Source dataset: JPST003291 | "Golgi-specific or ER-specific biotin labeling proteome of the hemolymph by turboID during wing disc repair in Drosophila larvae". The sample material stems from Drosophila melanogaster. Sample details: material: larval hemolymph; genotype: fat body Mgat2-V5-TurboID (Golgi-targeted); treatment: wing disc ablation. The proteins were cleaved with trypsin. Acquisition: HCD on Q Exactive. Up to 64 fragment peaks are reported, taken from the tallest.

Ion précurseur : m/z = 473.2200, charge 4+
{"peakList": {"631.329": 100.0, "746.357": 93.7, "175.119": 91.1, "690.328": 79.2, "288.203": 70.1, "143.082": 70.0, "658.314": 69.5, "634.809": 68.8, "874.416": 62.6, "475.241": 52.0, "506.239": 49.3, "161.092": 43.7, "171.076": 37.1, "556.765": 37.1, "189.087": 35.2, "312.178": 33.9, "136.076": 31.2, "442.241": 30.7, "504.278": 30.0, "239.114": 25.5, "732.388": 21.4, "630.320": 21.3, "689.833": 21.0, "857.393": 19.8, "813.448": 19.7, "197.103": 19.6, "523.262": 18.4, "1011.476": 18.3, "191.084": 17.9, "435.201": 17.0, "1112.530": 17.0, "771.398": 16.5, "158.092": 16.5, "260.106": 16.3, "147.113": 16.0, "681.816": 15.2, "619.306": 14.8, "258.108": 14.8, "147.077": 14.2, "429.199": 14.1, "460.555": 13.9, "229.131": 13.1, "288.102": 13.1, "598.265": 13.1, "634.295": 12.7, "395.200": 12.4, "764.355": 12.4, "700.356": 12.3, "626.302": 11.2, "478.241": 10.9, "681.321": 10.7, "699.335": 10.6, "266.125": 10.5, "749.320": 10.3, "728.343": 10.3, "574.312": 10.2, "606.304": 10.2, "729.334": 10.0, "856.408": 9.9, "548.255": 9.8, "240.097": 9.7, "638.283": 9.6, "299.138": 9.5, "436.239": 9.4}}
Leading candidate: STSSMQGVTHQN[+0.9840]GVYHR
Confidence in the match: 99%
Modified residues: deamidation on N12
Formula: C77H120N26O28S
Theoretical neutral mass: 1888.8486 Da
Mass error: +1.2 ppm
Share of listed intensity explained: 62%
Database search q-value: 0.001
Order not fixed by the main ion series: S1-T2, M5-Q6
Peak annotations: {"Imm-Y": 136.076, "y1-17": 158.092, "a2": 161.092, "b2-18": 171.076, "y1": 175.119, "b2": 189.087, "TH internal": 239.114, "b3-18": 258.108, "MQ internal": 260.106, "HQ internal": 266.125, "y2": 312.178, "GVTH internal": 395.200, "y7-17^2": 429.199, "y3": 475.241, "y8^2": 506.239, "y9-17^2": 548.255, "y9^2": 556.765, "y4": 574.312, "y10^2": 606.304, "y11-17^2": 626.302, "y5": 631.329, "y11^2": 634.809, "y12-18^2": 689.833, "y12-17^2": 690.328, "y6-17": 729.334, "y6": 746.357, "y13^2": 764.355, "y7-17": 857.393, "y7": 874.416, "y8": 1011.476, "y9": 1112.530}